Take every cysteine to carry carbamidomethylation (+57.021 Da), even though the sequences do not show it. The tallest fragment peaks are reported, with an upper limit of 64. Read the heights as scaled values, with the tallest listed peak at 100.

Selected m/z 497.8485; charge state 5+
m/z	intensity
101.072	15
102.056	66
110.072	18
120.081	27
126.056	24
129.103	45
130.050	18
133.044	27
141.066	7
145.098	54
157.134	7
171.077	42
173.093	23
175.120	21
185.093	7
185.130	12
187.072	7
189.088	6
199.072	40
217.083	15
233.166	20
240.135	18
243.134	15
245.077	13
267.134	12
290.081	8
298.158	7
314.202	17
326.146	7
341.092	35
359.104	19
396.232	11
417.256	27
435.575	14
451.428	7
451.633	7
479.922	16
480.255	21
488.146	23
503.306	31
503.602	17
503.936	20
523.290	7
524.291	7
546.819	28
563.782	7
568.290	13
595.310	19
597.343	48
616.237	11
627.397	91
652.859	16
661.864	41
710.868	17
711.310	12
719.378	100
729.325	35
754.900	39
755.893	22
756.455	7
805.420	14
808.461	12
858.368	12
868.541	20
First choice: ESCEKLETADETSHLQPLNKR, probability 99%
Modifications: only the fixed ones
Elemental formula: C102H169N31O39S
Precursor error: +5.9 ppm
Intensity explained: 70%
Backbone bonds with an ion: 12 of 20
Source protein: Zinc finger ZZ-type and EF-hand domain-containing protein 1 (ZZEF1, O43149)
Residues: 1439-1459
Identified fragments: {"imm. Q": 101.07, "a1": 102.06, "imm. H": 110.07, "imm. C(cam)": 133.04, "int TA-CO": 145.10, "int TA": 173.09, "y1": 175.12, "int AD": 187.07, "a2": 189.09, "b2-H2O": 199.07, "b2": 217.08, "int LE": 243.13, "int DE": 245.08, "int CE": 290.08, "y5^2+": 314.20, "int TSH": 326.15, "b3-H2O": 359.10, "y3": 417.26, "y12^3+": 479.92, "y12^3+ isotope": 480.26, "b4-H2O": 488.15, "y8^2+": 503.31, "y13^3+": 503.60, "y13^3+ isotope": 503.94, "y9^2+": 546.82, "y10^2+": 597.34, "b5-H2O": 616.24, "y5": 627.40, "y11-H2O^2+": 652.86, "y11^2+": 661.86, "y12-NH3^2+": 710.87, "y12^2+": 719.38, "b6-H2O": 729.33, "y13^2+": 754.90, "y14^2+": 805.42, "b7-H2O": 858.37, "y7": 868.54}

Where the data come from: organism=Homo sapiens. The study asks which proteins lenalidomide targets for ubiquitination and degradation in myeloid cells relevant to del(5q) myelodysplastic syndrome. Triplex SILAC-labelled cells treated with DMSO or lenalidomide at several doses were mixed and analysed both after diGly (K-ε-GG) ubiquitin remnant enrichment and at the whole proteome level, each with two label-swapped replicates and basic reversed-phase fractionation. Sample conditions: extract: whole proteome; method: triplex SILAC (light/medium/heavy), basic reversed-phase fractionation, Q Exactive; silac mix: light DMSO, medium lenalidomide 1 uM, heavy lenalidomide 10 uM; fraction: 14. The enzyme used for digestion was trypsin. Tandem mass spectra were obtained by HCD.